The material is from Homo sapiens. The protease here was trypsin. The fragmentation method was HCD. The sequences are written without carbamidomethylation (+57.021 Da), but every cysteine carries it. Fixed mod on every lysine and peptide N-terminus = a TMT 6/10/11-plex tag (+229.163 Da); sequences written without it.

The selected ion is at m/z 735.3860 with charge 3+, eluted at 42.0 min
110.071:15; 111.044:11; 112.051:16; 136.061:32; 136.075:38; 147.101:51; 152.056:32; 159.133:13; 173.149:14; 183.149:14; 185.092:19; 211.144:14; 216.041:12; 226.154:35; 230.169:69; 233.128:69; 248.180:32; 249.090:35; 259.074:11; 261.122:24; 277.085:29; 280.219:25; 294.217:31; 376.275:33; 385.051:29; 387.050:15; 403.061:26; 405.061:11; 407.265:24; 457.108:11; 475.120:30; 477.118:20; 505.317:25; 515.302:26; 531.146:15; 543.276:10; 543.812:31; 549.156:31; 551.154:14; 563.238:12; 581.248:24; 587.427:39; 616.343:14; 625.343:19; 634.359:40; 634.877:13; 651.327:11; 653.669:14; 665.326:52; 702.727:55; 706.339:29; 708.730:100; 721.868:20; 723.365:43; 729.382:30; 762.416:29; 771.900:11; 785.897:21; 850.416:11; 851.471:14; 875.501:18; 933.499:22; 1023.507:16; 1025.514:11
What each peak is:
y1	376.275
y2	505.317
y3	634.359
y4	762.416
y5	875.501
b1	587.427
b1²⁺	294.217
b3²⁺	407.265
b5²⁺	515.302
b6²⁺	543.812
b7²⁺	665.326
b8²⁺	721.868
b9²⁺	785.897
b10²⁺	850.416
y3-H2O	616.343
p-H3PO4³⁺	702.727
p-H2O³⁺	729.382
immonium Y	136.075
immonium Y(ph)	216.041
intact tag	230.169
Suggested sequence: KPESEGY[+79.9663]LQEEK 99%
Bond coverage: 9 of 11 | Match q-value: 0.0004 | From protein: Centrosomal protein of 55 kDa (CEP55, Q53EZ4) | Position in protein: 222-233 | Residues the ladder does not order: P2-E3, S4-E5